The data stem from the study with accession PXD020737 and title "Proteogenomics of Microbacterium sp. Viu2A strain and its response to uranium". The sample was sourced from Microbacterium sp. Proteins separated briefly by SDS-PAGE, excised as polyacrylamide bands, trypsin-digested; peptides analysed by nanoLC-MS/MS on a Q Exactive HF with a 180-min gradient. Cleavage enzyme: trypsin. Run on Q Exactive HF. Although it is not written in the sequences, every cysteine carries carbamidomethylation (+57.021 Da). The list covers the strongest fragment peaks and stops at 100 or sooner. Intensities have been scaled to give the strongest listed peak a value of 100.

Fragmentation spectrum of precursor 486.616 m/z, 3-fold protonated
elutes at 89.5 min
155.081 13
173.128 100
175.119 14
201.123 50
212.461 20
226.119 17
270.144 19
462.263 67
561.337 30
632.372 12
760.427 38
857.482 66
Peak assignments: 175.119 [y1 +R]; 462.263 [y4 +TSV]; 561.337 [y5 +V]; 632.372 [y6 +A]; 760.427 [y8 +GA]; 857.482 [y9 +P]; 201.123 [b2 +SL]; 173.128 [a2]; 155.081 [int(PG)]; 226.119 [int(PGA)]
Best candidate: SLLSSIPGAAVTSVR - 99%
Chemical formula: C63H112N18O21
Monoisotopic mass: 1456.8249 Da
Backbone bonds with an ion: 7 of 14
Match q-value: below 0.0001
Protein: DNA-directed RNA polymerase subunit alpha (NMQ05_14460, A0ACD4B485)
Measured neutral mass: 1456.826 Da